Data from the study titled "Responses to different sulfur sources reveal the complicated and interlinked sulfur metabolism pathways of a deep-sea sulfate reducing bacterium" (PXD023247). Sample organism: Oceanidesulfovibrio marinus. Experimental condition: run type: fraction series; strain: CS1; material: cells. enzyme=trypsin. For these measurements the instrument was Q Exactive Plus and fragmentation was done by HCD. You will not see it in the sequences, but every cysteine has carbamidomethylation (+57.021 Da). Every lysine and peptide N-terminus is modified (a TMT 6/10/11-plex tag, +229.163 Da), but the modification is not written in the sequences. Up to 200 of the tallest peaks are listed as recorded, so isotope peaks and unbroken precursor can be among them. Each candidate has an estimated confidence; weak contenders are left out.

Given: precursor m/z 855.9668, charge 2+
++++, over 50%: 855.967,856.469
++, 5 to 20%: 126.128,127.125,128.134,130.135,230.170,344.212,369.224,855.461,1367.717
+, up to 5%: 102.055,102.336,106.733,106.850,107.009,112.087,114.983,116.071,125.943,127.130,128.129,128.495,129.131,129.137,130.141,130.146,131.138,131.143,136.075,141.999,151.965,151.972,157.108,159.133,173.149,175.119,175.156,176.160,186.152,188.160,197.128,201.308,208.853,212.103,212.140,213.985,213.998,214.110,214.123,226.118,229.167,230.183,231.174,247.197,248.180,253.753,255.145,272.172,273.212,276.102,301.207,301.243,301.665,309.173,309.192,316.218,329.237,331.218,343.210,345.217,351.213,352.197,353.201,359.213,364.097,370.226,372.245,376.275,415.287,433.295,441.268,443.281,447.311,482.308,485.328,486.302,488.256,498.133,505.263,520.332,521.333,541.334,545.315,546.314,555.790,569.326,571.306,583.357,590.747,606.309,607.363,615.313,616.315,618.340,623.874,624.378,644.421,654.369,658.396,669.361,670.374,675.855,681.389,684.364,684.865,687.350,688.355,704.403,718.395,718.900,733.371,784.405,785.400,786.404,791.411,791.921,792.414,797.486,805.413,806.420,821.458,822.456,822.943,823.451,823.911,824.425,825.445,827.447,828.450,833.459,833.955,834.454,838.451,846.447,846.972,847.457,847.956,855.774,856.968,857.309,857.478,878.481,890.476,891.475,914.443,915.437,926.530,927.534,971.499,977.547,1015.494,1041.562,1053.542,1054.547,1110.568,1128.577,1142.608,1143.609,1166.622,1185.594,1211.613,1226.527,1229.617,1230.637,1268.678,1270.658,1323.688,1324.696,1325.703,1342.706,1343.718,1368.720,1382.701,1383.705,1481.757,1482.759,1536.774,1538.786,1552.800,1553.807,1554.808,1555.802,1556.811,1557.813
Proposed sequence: NPQTDETITLPPR [0.99]
Modified residues: only the fixed ones
Precursor mass error: +2.3 ppm
Matched intensity: 77%
Bond coverage: 12 of 12
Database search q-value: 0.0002
Species: Oceanidesulfovibrio marinus
Precursor neutral mass: 1709.919 Da
Residues whose order the peaks leave open: none
Fragment annotation: precursor++ (855.967), precursor++ 13C (856.469), b1 (344.212), intact tag (230.170), tag reporter (130.135), y12 (1367.717), tag reporter (126.128), tag reporter (128.134), y3 (369.224), tag reporter (127.125), tag reporter (131.138), y12 13C (1368.720), tag reporter (130.141), precursor-NH3++ (847.457), tag reporter (129.131), y3-NH3 (352.197), y8 (926.530), b5 (785.400), a1 (316.218), y1 (175.119), precursor-H2O++ (846.972), precursor-NH3++ 13C (847.956), y8 13C (927.534), y7 (797.486), b1 13C (345.217), b10-H2O (1324.696), b10 (1342.706), b9 (1229.617), y10 (1142.608), b10-H2O 13C (1325.703), y5 (583.357), b3 (569.326), y9 (1041.562), precursor++ 13C2 (856.968), b6 (914.443), b9-H2O (1211.613), b7 (1015.494), b5 13C (786.404), intact tag 13C (231.174), b4 (670.374), y1-H2O (157.108), y11 (1270.658), y2-NH3 (255.145), y12++ (684.364), y10 13C (1143.609), tag reporter (129.137), tag reporter (128.129), y4 (482.308), b2 (441.268), int. PQ (226.118), y12++ 13C (684.865), y3 13C (370.226), tag reporter (131.143), tag reporter (130.146), b8 (1128.577), y3-NH3 13C (353.201), b10 13C (1343.718), immonium R-NH3 (112.087), y2 (272.172), b8-H2O (1110.568), a3 (541.334), y12-NH3++ (675.855), y3-H2O (351.213), immonium E (102.055), tag reporter (127.130)
Probably mixed in: VSEIYGPESSGK (2+), giving y1 (376.275), y2 (433.295), y3 (520.332), b3 (545.315), y4 (607.363), b4 (658.396), b5 (821.458), y6 (833.459), b6 (878.481), y7 (890.476), y8 (1053.542), y9 (1166.622), y11 (1382.701)